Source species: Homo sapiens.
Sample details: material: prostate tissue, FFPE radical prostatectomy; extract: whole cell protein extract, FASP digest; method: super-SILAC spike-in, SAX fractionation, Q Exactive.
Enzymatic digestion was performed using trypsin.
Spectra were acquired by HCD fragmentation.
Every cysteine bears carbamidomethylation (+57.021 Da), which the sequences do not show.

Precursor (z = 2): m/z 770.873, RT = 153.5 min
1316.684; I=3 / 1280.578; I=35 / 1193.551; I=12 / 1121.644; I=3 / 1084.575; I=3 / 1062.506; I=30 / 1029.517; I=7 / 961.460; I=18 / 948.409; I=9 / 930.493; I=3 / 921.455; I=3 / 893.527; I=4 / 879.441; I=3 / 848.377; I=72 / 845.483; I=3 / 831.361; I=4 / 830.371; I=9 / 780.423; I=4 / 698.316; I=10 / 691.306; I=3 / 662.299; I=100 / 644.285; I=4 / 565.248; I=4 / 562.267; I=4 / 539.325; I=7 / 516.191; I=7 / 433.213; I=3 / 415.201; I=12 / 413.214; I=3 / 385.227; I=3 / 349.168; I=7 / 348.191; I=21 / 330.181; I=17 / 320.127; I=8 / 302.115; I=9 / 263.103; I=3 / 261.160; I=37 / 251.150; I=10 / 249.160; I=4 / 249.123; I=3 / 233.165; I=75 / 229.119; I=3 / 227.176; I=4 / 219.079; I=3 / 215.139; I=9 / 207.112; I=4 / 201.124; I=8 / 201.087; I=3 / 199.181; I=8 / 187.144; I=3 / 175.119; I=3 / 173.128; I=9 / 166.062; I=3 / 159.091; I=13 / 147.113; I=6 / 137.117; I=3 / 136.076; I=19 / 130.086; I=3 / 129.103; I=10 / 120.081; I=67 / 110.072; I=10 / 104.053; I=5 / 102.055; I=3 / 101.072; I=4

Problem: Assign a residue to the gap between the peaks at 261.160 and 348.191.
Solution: The gap is 87.031, which matches serine (S), residue mass 87.032.

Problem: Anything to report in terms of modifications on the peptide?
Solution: No reportable modification.

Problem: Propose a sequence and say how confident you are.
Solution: FLSMTIWPSESDK - 0.99

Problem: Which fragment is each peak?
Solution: y1 +K = 147.113, y3 +SD = 349.168, y5 +SE = 565.248, y6 +P = 662.299, y7 +W = 848.377, y8 +I = 961.460, y9 +T = 1062.506, y10 +M = 1193.551, y11 +S = 1280.578, b2 +FL = 261.160, b3 +S = 348.191, b7 = 879.441, y1-H2O = 129.103, y1-NH3 = 130.086, y6-H2O = 644.285, y7-H2O = 830.371, b3-H2O = 330.181, b5-H2O = 562.267, a2 = 233.165, internal LS-CO = 173.128, internal TI-CO = 187.144, internal LS = 201.124, internal TI = 215.139, internal SM = 219.079, internal SMT-H2O = 302.115, internal SMT = 320.127, internal LSMT = 433.213, internal PSESD = 516.191, Imm-E = 102.055, Imm-M = 104.053, Imm-F = 120.081, Imm-W = 159.091

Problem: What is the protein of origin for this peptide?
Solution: Phospholipid-transporting ATPase IC (ATP8B1, O43520), residues 1165 to 1177.

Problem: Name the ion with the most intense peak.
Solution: What appears at m/z 662.299 is y6, namely the last 6 residues (PSESDK), charge 1+.

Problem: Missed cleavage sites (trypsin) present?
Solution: No missed cleavages.